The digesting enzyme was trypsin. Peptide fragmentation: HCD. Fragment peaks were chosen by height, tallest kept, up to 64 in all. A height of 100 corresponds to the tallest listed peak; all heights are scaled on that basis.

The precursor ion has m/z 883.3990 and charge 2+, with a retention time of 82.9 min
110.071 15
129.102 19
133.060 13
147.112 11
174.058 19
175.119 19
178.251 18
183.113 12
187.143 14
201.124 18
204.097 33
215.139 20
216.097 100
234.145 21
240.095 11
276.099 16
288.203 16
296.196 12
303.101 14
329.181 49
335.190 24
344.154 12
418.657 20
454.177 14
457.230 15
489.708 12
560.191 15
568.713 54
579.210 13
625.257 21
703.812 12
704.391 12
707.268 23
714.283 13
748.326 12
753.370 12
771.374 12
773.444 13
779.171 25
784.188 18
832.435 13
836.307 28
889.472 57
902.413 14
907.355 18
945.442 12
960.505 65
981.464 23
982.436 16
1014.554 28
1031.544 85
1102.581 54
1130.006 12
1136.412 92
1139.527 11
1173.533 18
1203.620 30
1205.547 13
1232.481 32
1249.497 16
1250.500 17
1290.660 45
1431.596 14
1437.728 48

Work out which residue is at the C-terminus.
Residue: asparagine (N).

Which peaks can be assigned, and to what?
{"y1": 133.060, "y2": 204.097, "b2": 276.099, "b5": 579.210, "b6": 707.268, "b7": 836.307, "b8": 907.355, "b10": 1136.412, "b11-NH3": 1232.481, "b11": 1249.497, "b11 M+1": 1250.500, "b13-H2O": 1431.596}

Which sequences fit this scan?
M(ox)QSDTQEANDIVTLAN (confident)